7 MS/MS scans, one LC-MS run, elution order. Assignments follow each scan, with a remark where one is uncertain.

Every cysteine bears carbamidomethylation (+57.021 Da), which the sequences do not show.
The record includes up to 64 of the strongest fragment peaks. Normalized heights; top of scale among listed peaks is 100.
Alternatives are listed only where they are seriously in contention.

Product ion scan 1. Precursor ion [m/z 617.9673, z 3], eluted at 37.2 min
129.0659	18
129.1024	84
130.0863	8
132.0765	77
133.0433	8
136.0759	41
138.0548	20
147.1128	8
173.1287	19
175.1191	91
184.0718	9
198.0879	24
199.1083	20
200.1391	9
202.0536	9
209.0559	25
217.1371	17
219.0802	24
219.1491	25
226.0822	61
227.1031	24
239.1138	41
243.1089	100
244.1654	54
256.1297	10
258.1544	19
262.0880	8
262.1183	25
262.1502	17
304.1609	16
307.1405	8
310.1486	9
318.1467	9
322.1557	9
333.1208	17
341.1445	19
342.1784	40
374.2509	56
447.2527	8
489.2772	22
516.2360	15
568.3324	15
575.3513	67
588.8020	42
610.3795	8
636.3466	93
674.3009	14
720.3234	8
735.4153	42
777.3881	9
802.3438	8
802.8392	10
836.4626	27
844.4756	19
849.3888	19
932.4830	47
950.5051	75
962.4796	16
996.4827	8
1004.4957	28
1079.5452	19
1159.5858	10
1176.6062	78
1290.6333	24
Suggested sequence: QGFQCQVCSFAVHKR
Chance of being right: 45%
Competing matches: none found
Assignments:
129.0659	18	none
129.1024	84	none
130.0863	8	none
132.0765	77	none
133.0433	8	imm(C(cam))
136.0759	41	none
138.0548	20	none
147.1128	8	none
173.1287	19	none
175.1191	91	y1
184.0718	9	none
198.0879	24	none
199.1083	20	none
200.1391	9	none
202.0536	9	none
209.0559	25	none
217.1371	17	none
219.0802	24	none
219.1491	25	none
226.0822	61	none
227.1031	24	none
239.1138	41	none
243.1089	100	none
244.1654	54	none
256.1297	10	none
258.1544	19	none
262.0880	8	none
262.1183	25	none
262.1502	17	none
304.1609	16	none
307.1405	8	none
310.1486	9	none
318.1467	9	none
322.1557	9	none
333.1208	17	none
341.1445	19	none
342.1784	40	none
374.2509	56	none
447.2527	8	none
489.2772	22	none
516.2360	15	none
568.3324	15	none
575.3513	67	none
588.8020	42	none
610.3795	8	y5
636.3466	93	none
674.3009	14	none
720.3234	8	none
735.4153	42	none
777.3881	9	none
802.3438	8	none
802.8392	10	none
836.4626	27	none
844.4756	19	y7
849.3888	19	none
932.4830	47	none
950.5051	75	none
962.4796	16	none
996.4827	8	none
1004.4957	28	y8
1079.5452	19	none
1159.5858	10	none
1176.6062	78	none
1290.6333	24	none

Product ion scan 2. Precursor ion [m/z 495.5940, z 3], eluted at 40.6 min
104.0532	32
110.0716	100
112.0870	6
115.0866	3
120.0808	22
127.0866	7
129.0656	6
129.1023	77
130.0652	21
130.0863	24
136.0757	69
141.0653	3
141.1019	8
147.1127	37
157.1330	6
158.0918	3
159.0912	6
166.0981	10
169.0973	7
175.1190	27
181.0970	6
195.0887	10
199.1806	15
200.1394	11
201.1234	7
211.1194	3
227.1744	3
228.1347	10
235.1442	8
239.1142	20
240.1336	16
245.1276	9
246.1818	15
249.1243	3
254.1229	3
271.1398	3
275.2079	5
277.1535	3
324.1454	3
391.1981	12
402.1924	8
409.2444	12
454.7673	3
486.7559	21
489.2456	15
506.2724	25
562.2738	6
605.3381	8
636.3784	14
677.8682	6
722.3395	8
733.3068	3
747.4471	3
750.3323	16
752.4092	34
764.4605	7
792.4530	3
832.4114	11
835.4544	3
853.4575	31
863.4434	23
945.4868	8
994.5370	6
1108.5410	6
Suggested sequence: MNRYQGVNLYVK
Chance of being right: 99%
Competing matches: none found
Assignments:
104.0532	32	imm(M)
110.0716	100	none
112.0870	6	imm(R-NH3)
115.0866	3	none
120.0808	22	none
127.0866	7	none
129.0656	6	none
129.1023	77	y1-H2O
130.0652	21	none
130.0863	24	y1-NH3
136.0757	69	imm(Y)
141.0653	3	none
141.1019	8	none
147.1127	37	y1
157.1330	6	none
158.0918	3	none
159.0912	6	none
166.0981	10	none
169.0973	7	none
175.1190	27	none
181.0970	6	none
195.0887	10	none
199.1806	15	none
200.1394	11	none
201.1234	7	none
211.1194	3	none
227.1744	3	none
228.1347	10	none
235.1442	8	none
239.1142	20	none
240.1336	16	none
245.1276	9	none
246.1818	15	y2
249.1243	3	none
254.1229	3	none
271.1398	3	internal-GVN
275.2079	5	none
277.1535	3	none
324.1454	3	none
391.1981	12	internal-NLY
402.1924	8	b3
409.2444	12	y3
454.7673	3	none
486.7559	21	none
489.2456	15	none
506.2724	25	none
562.2738	6	internal-NRYQ
605.3381	8	none
636.3784	14	y5
677.8682	6	none
722.3395	8	a6
733.3068	3	b6-NH3
747.4471	3	none
750.3323	16	b6
752.4092	34	none
764.4605	7	none
792.4530	3	y7
832.4114	11	none
835.4544	3	none
853.4575	31	none
863.4434	23	none
945.4868	8	none
994.5370	6	none
1108.5410	6	none

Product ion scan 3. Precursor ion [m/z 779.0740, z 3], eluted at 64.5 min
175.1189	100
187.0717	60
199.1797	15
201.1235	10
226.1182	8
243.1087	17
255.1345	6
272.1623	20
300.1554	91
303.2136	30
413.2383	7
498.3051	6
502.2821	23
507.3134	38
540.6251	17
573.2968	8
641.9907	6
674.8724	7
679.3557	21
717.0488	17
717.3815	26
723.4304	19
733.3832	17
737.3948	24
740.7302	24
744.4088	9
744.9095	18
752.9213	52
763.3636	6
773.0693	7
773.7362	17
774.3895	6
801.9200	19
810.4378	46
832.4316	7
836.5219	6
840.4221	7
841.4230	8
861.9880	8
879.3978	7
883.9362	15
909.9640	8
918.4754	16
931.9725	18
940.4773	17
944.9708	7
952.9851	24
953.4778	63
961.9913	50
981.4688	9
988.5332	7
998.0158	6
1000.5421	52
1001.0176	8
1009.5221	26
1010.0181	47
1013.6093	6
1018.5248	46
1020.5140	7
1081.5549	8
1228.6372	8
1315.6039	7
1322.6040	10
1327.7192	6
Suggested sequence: DAILSTDDYGRDLASVQALRR
Chance of being right: 90%
Competing matches: none found
Assignments:
175.1189	100	y1
187.0717	60	b2
199.1797	15	none
201.1235	10	internal-LS
226.1182	8	none
243.1087	17	none
255.1345	6	none
272.1623	20	a3
300.1554	91	b3
303.2136	30	none
413.2383	7	b4
498.3051	6	y4-NH3
502.2821	23	none
507.3134	38	y9(2+)
540.6251	17	none
573.2968	8	none
641.9907	6	none
674.8724	7	none
679.3557	21	y18(3+)
717.0488	17	y19(3+)
717.3815	26	y19(3+) isotope
723.4304	19	none
733.3832	17	none
737.3948	24	none
740.7302	24	y20(3+)
744.4088	9	y13-NH3(2+)
744.9095	18	none
752.9213	52	y13(2+)
763.3636	6	none
773.0693	7	precursor-H2O(3+)
773.7362	17	none
774.3895	6	none
801.9200	19	y14-NH3(2+)
810.4378	46	y14(2+)
832.4316	7	none
836.5219	6	none
840.4221	7	none
841.4230	8	none
861.9880	8	none
879.3978	7	none
883.9362	15	none
909.9640	8	y16-NH3(2+)
918.4754	16	y16(2+)
931.9725	18	none
940.4773	17	none
944.9708	7	none
952.9851	24	y17-H2O(2+)
953.4778	63	y17-NH3(2+)
961.9913	50	y17(2+)
981.4688	9	none
988.5332	7	none
998.0158	6	none
1000.5421	52	none
1001.0176	8	none
1009.5221	26	y18-H2O(2+)
1010.0181	47	y18-NH3(2+)
1013.6093	6	y9
1018.5248	46	y18(2+)
1020.5140	7	none
1081.5549	8	none
1228.6372	8	none
1315.6039	7	none
1322.6040	10	b12
1327.7192	6	none

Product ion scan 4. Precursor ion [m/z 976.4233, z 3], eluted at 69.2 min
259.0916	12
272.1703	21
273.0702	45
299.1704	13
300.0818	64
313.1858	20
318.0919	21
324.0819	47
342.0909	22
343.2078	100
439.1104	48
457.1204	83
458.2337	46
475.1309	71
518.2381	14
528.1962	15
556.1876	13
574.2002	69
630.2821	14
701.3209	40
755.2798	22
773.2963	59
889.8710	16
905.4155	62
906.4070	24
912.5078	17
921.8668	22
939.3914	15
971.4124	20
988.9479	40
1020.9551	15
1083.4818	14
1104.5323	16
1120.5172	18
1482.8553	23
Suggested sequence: CDEDVAALVIDNGSGM[+15.9949]CKAGFAGDDAPR
Chance of being right: 90%
Competing matches: none found
Assignments:
259.0916	12	none
272.1703	21	y2
273.0702	45	none
299.1704	13	none
300.0818	64	none
313.1858	20	none
318.0919	21	none
324.0819	47	none
342.0909	22	none
343.2078	100	y3
439.1104	48	none
457.1204	83	none
458.2337	46	y4
475.1309	71	none
518.2381	14	none
528.1962	15	none
556.1876	13	none
574.2002	69	none
630.2821	14	y6
701.3209	40	y7
755.2798	22	none
773.2963	59	none
889.8710	16	none
905.4155	62	y9
906.4070	24	none
912.5078	17	none
921.8668	22	none
939.3914	15	none
971.4124	20	none
988.9479	40	none
1020.9551	15	none
1083.4818	14	none
1104.5323	16	y11
1120.5172	18	none
1482.8553	23	none

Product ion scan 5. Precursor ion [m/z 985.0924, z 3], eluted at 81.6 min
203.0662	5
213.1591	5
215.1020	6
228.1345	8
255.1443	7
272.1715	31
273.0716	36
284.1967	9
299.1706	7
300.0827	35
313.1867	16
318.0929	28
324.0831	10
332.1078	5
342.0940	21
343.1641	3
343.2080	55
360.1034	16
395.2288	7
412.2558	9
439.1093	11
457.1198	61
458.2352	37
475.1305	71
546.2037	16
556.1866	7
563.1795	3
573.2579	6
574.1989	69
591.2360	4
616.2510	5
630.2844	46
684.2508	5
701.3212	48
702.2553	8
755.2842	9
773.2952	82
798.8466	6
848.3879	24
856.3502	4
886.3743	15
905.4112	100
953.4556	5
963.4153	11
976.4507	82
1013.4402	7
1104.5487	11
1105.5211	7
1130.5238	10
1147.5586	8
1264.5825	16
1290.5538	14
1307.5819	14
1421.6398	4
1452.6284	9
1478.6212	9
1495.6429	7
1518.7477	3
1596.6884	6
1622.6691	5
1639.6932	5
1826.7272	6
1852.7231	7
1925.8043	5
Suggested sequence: [+42.0106]-CDEDVAALVIDNGSGMCKAGFAGDDAPR
Chance of being right: 90%
Competing matches: none found
Assignments:
203.0662	5	none
213.1591	5	internal-LV
215.1020	6	internal-DV
228.1345	8	none
255.1443	7	y2-NH3
272.1715	31	y2
273.0716	36	none
284.1967	9	internal-ALV
299.1706	7	none
300.0827	35	none
313.1867	16	none
318.0929	28	none
324.0831	10	none
332.1078	5	none
342.0940	21	internal-DED-H2O
343.1641	3	none
343.2080	55	y3
360.1034	16	internal-DED
395.2288	7	none
412.2558	9	none
439.1093	11	none
457.1198	61	none
458.2352	37	y4
475.1305	71	none
546.2037	16	none
556.1866	7	none
563.1795	3	none
573.2579	6	y5
574.1989	69	none
591.2360	4	none
616.2510	5	none
630.2844	46	y6
684.2508	5	none
701.3212	48	y7
702.2553	8	none
755.2842	9	none
773.2952	82	none
798.8466	6	y16(2+)
848.3879	24	y8
856.3502	4	none
886.3743	15	none
905.4112	100	y9
953.4556	5	none
963.4153	11	none
976.4507	82	y10
1013.4402	7	none
1104.5487	11	y11
1105.5211	7	none
1130.5238	10	none
1147.5586	8	none
1264.5825	16	y12
1290.5538	14	none
1307.5819	14	none
1421.6398	4	none
1452.6284	9	y14
1478.6212	9	none
1495.6429	7	none
1518.7477	3	none
1596.6884	6	y16
1622.6691	5	none
1639.6932	5	none
1826.7272	6	none
1852.7231	7	none
1925.8043	5	none

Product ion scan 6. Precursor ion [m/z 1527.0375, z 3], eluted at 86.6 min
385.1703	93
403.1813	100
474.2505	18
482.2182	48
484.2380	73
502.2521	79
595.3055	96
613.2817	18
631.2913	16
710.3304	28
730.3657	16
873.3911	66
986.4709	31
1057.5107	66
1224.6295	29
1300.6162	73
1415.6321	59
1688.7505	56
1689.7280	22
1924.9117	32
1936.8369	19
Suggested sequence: VSDSVVEPYNATLSVHQLVENTDETYCIDNEALYDICFR
Chance of being right: 60%
Competing matches: none found
Assignments:
385.1703	93	none
403.1813	100	none
474.2505	18	none
482.2182	48	y3
484.2380	73	none
502.2521	79	none
595.3055	96	y4
613.2817	18	none
631.2913	16	none
710.3304	28	y5
730.3657	16	none
873.3911	66	y6
986.4709	31	y7
1057.5107	66	y8
1224.6295	29	none
1300.6162	73	y10
1415.6321	59	y11
1688.7505	56	y13
1689.7280	22	none
1924.9117	32	none
1936.8369	19	none

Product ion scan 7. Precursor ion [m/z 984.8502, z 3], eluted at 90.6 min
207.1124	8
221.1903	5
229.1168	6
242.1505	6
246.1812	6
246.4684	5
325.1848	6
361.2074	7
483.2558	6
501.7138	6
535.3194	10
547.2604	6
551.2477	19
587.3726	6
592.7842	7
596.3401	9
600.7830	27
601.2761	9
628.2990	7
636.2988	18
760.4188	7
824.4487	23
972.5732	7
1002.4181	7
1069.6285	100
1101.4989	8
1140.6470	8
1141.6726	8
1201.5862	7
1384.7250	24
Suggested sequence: SM[+15.9949]NPLENEAVVAALIDEAPGSLQLLDVK
Chance of being right: 90%
Competing matches: none found
Assignments:
207.1124	8	none
221.1903	5	none
229.1168	6	internal-ID
242.1505	6	internal-LQ
246.1812	6	y2
246.4684	5	none
325.1848	6	internal-NPL
361.2074	7	y3
483.2558	6	internal-PGSLQ
501.7138	6	none
535.3194	10	y10(2+)
547.2604	6	none
551.2477	19	none
587.3726	6	y5
592.7842	7	none
596.3401	9	internal-PGSLQL
600.7830	27	none
601.2761	9	none
628.2990	7	none
636.2988	18	none
760.4188	7	none
824.4487	23	none
972.5732	7	y9
1002.4181	7	b9
1069.6285	100	y10
1101.4989	8	b10
1140.6470	8	y11
1141.6726	8	none
1201.5862	7	none
1384.7250	24	y13

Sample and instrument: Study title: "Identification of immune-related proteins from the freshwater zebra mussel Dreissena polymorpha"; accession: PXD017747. Sample source (organism): Dreissena polymorpha. Digest: trypsin. Spectra from Q Exactive HF.